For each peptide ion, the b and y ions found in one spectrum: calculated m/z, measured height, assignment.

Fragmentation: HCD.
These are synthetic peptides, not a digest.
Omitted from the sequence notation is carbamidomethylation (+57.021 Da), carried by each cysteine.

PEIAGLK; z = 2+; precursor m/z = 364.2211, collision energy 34
147.113 17 y(1)+
227.103 100 b(2)+
260.197 5 y(2)+
317.218 8 y(3)+
340.187 9 b(3)+
388.255 4 y(4)+

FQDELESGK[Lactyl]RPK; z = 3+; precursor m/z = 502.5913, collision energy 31
147.113 9 y(1)+
244.166 18 y(2)+
276.134 23 b(2)+
300.695 1 y(4)++
329.206 4 y(5)++
372.722 14 y(6)++
391.161 3 b(3)+
400.267 9 y(3)+
437.243 9 y(7)++
493.785 31 y(8)++
520.204 4 b(4)+
558.306 16 y(9)++
600.383 7 y(4)+
615.820 100 y(10)++
633.288 3 b(5)+
657.404 23 y(5)+
679.849 24 y(11)++
744.436 45 y(6)+
762.330 1 b(6)+
873.479 31 y(7)+
906.384 1 b(8)+
986.563 8 y(8)+
1115.605 1 y(9)+
1230.632 1 y(10)+

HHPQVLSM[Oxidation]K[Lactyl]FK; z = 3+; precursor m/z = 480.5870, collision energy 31
147.113 100 y(1)+
250.622 29 b(4)++
275.125 41 b(2)+
294.181 8 y(2)+
300.156 17 b(5)++
321.170 4 y(4)++
372.178 32 b(3)+
400.214 2 b(7)++
421.228 10 y(6)++
500.236 28 b(4)+
599.305 31 b(5)+
647.324 3 b(10)++
712.389 6 b(6)+
728.365 31 y(5)+
841.449 5 y(6)+
940.517 9 y(7)+

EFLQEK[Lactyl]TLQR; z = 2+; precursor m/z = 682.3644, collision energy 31
175.119 68 y(1)+
277.118 87 b(2)+
303.178 38 y(2)+
390.202 9 b(3)+
416.262 28 y(3)+
487.767 9 y(7)++
517.309 70 y(4)+
518.261 3 b(4)+
531.279 7 b(8)++
544.309 12 y(8)++
717.425 55 y(5)+
846.468 100 y(6)+
847.420 1 b(6)+
974.527 99 y(7)+
1087.611 47 y(8)+

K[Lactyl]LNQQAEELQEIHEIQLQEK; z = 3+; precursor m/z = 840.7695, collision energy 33
147.113 54 y(1)+
276.155 32 y(2)+
314.207 100 b(2)+
404.214 33 y(3)+
428.250 65 b(3)+
512.775 44 y(8)++
517.298 60 y(4)+
556.309 23 b(4)+
645.357 30 y(5)+
684.367 25 b(5)+
754.409 25 y(12)++
758.441 55 y(6)+
887.483 52 y(7)+
918.971 42 y(15)++
938.476 39 b(15)++
983.000 32 y(16)++
1024.542 85 y(8)+
1104.051 24 y(18)++
1137.626 37 y(9)+
1266.669 37 y(10)+
1394.727 24 y(11)+
1636.854 26 y(13)+
1836.934 19 y(15)+

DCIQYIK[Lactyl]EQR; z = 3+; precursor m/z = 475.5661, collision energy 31
175.119 45 y(1)+
303.178 28 y(2)+
316.672 8 y(4)++
373.214 7 y(5)++
432.220 44 y(3)+
497.239 1 b(7)++
632.336 100 y(4)+
745.420 15 y(5)+
908.484 5 y(6)+

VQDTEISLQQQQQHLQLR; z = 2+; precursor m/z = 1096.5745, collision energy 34
175.119 60 y(1)+
228.134 43 b(2)+
288.203 30 y(2)+
343.161 36 b(3)+
416.262 48 y(3)+
444.209 19 b(4)+
529.346 52 y(4)+
573.251 22 b(5)+
666.405 61 y(5)+
794.463 24 y(6)+
810.452 13 y(13)++
922.522 39 y(7)+
1050.580 54 y(8)+
1178.639 59 y(9)+
1306.698 88 y(10)+
1419.781 51 y(11)+
1506.814 100 y(12)+
1619.898 30 y(13)+

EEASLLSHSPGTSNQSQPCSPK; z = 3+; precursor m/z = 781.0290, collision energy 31
147.113 42 y(1)+
244.166 24 y(2)+
259.092 20 b(2)+
294.644 24 y(5)++
331.198 13 y(3)+
523.240 5 y(9)++
530.246 7 b(5)+
554.767 2 b(11)++
588.281 100 y(5)+
694.317 24 y(13)++
705.828 12 b(14)++
716.340 25 y(6)+
737.833 4 y(14)++
769.858 10 b(15)++
803.372 35 y(7)+
806.363 3 y(15)++
849.879 9 y(16)++
867.421 36 b(8)+
906.421 6 y(17)++
931.430 4 y(8)+
954.453 15 b(9)+
1041.997 4 y(20)++
1051.505 1 b(10)+
1132.505 3 y(10)+
1296.607 2 b(13)+
1387.627 10 y(13)+
1474.659 16 y(14)+
1698.750 2 y(16)+

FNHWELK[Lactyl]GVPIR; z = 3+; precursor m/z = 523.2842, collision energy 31
175.119 55 y(1)+
193.132 15 y(3)++
271.176 6 y(5)++
288.203 20 y(2)+
371.235 13 y(6)++
385.256 87 y(3)+
399.178 14 b(3)+
427.777 3 y(7)++
484.324 6 y(4)+
541.346 100 y(5)+
585.257 19 b(4)+
585.338 2 y(9)++
653.867 3 y(10)++
714.299 25 b(5)+
741.462 15 y(6)+
827.383 19 b(6)+
1027.500 4 b(7)+
1084.521 11 b(8)+

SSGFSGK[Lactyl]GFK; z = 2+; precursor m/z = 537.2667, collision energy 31
147.113 23 y(1)+
175.071 42 b(2)+
232.093 17 b(3)+
294.181 8 y(2)+
351.203 25 y(3)+
379.161 3 b(4)+
421.724 3 y(7)++
450.235 1 y(8)++
493.751 1 y(9)++
551.319 6 y(4)+
608.340 30 y(5)+
695.372 100 y(6)+
723.331 1 b(7)+
842.441 30 y(7)+
899.462 62 y(8)+
986.494 4 y(9)+

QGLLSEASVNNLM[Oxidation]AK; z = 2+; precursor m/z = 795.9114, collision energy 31
147.113 82 y(1)+
186.087 31 b(2)+
218.150 84 y(2)+
299.171 100 b(3)+
365.185 49 y(3)+
412.255 12 b(4)+
478.269 11 y(4)+
590.287 3 y(11)++
592.312 17 y(5)+
628.330 10 b(6)+
646.829 6 y(12)++
699.367 5 b(7)+
703.371 14 y(13)++
706.355 12 y(6)+
786.399 36 b(8)+
805.424 7 y(7)+
885.468 6 b(9)+
892.456 25 y(8)+
963.493 23 y(9)+
999.511 28 b(10)+
1226.638 1 b(12)+

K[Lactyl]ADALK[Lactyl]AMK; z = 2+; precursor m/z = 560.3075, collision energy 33
147.113 18 y(1)+
272.160 21 b(2)+
278.153 13 y(2)+
349.190 27 y(3)+
386.216 1 b(6)++
387.187 25 b(3)+
458.225 10 b(4)+
549.307 26 y(4)+
571.309 19 b(5)+
662.391 17 y(5)+
733.428 23 y(6)+
771.425 3 b(6)+
842.462 3 b(7)+
848.455 100 y(7)+
919.492 65 y(8)+
973.502 1 b(8)+